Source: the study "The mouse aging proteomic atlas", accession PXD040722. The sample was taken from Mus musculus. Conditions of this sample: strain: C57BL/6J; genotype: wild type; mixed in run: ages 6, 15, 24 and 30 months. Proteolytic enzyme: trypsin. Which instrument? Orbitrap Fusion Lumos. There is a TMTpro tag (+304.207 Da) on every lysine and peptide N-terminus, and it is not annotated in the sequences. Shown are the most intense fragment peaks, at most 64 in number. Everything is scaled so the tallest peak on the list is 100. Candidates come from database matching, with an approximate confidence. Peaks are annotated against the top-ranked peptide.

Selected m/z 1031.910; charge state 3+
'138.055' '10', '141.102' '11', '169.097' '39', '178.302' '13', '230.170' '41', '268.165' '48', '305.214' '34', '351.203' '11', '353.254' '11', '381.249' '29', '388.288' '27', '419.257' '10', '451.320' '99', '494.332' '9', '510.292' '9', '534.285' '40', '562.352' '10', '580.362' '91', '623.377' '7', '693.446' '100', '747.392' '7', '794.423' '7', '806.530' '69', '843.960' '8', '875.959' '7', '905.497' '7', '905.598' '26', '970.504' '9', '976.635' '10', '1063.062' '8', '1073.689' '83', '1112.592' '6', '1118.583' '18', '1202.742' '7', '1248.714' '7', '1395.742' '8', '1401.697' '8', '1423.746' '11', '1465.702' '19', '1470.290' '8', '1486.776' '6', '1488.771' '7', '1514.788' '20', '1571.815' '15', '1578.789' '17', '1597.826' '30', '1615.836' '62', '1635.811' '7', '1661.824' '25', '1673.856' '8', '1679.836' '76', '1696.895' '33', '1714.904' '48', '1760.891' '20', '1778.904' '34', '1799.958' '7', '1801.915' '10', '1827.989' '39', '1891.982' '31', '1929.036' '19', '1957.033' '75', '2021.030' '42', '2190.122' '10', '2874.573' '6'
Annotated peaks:
y1: 451.320
y2: 580.362
y3: 693.446
y4: 806.530
y5: 905.598
y6: 976.635
y7: 1073.689
y8: 1202.742
b1: 419.257
b2: 534.285
b5: 747.392
b11: 1465.702
b12: 1578.789
b13: 1679.836
b14: 1778.904
b15: 1891.982
b16: 2021.030
y2-H2O: 562.352
b11-CH4SO: 1401.697
b12-CH4SO: 1514.788
b13-CH4SO: 1615.836
b13-H2O: 1661.824
b14-CH4SO: 1714.904
b14-H2O: 1760.891
b15-CH4SO: 1827.989
b16-CH4SO: 1957.033
internal PA-CO: 141.102
internal PA: 169.097
internal PAV: 268.165
internal PAVI: 381.249
internal PAVII: 494.332
internal PAVIIE: 623.377
cleaved tag: 305.214
Possible peptides:
* NDGGVRENM(+15.99)ATLTVLEPAVIIEK, confident, 99%
Calculated mass: 3092.7037 Da | Intensity explained: 76% | Cleavages seen: 15 of 22 | Measured neutral mass: 3092.708 Da | Residues the ladder does not order: G3-V5, R6-T11